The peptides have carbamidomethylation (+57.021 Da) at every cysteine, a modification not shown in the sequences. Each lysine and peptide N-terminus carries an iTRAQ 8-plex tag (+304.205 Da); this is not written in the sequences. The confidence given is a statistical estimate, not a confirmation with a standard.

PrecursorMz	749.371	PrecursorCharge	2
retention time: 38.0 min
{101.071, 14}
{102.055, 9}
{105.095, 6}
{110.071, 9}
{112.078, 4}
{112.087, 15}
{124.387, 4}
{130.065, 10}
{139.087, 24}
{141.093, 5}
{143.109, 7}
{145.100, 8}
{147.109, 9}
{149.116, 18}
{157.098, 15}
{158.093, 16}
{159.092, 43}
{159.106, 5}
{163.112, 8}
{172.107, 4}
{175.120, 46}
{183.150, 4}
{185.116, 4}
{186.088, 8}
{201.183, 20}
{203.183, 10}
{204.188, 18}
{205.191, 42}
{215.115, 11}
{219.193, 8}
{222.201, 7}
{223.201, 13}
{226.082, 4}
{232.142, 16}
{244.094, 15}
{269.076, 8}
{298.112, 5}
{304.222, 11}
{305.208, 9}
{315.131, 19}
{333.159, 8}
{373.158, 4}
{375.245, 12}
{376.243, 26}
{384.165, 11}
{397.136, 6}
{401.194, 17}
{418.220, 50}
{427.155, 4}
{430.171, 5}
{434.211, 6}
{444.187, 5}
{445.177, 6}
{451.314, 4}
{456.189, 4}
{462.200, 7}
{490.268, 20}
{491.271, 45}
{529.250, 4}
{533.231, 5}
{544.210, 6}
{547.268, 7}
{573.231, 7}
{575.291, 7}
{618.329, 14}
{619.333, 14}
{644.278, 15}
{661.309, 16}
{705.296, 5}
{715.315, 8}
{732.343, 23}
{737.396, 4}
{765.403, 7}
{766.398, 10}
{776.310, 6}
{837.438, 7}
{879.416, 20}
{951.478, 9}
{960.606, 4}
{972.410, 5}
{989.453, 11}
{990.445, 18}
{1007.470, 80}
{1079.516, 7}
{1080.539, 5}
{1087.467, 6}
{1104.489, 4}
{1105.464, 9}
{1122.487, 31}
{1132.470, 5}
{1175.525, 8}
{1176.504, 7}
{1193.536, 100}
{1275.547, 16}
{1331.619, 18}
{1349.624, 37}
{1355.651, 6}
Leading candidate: ADQFANEWGR
Conf.: high, 99%
Other candidates: none found
Mods: only the fixed ones | Share of listed intensity explained: 50% | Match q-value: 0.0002
Identified fragments: {"1007.470": "y8", "418.220": "y3", "175.120": "y1", "491.271": "b2", "159.092": "imm W", "1122.487": "y9", "376.243": "b1", "732.343": "y6", "879.416": "y7", "315.131": "int(ANE)", "990.445": "y8-NH3", "401.194": "y3-NH3", "232.142": "y2", "158.093": "y1-NH3", "661.309": "y5", "244.094": "int(DQ)", "112.087": "imm R-NH3", "644.278": "y5-NH3", "101.071": "imm Q", "619.333": "b3", "989.453": "y8-H2O", "215.115": "y2-NH3", "766.398": "b4", "102.055": "imm E", "951.478": "b6", "1105.464": "y9-NH3", "715.315": "y6-NH3", "186.088": "int(AN)", "547.268": "y4", "462.200": "int(DQFA)", "837.438": "b5", "1080.539": "b7", "430.171": "int(NEW)", "529.250": "y4-H2O", "1104.489": "y9-H2O"}

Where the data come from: Organism: Capra hircus. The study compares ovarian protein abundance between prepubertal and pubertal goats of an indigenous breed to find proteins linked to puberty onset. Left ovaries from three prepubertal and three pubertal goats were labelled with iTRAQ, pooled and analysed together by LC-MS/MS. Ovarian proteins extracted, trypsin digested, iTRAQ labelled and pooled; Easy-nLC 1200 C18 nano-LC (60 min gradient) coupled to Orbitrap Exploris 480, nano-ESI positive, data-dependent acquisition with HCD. Recorded for this sample: strain: Anhui white goat; material: ovary; itraq mix: prepubertal and pubertal ovaries. Protease: trypsin.